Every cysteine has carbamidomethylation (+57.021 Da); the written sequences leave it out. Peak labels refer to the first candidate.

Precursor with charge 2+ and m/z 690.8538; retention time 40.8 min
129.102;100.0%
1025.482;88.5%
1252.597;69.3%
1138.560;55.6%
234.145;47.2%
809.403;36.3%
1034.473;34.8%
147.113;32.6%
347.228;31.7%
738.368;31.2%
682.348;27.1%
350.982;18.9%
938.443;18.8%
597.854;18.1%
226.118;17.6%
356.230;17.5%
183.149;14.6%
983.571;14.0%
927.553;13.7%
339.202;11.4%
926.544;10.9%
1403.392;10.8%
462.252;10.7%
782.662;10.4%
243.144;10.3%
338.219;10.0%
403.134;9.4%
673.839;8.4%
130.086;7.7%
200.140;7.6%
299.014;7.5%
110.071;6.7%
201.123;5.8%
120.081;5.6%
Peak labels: y1 = 147.113, y2 = 234.145, y3 = 347.228, y4 = 462.252, y6 = 738.368, y7 = 809.403, y8 = 938.443, y9 = 1025.482, y10 = 1138.560, y11 = 1252.597, b2 = 243.144, b3 = 356.230, b9 = 1034.473, y1-H2O = 129.102, y1-NH3 = 130.086, b2-NH3 = 226.118, b3-H2O = 338.219, b3-NH3 = 339.202, parent-NH3 2+ = 682.348, int IS = 201.123, immonium F = 120.081
Best hit: KNISEAFEDLSK (almost certain, 99%)
Mods: none | Elemental formula: C60H97N15O22 | Precursor error: -0.2 ppm | Matched intensity: 82% | Neutral mass: 1379.693 Da | Residues the ladder does not order: F7-E8

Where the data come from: The analysed material came from Homo sapiens. Tandem mass spectra were obtained by HCD.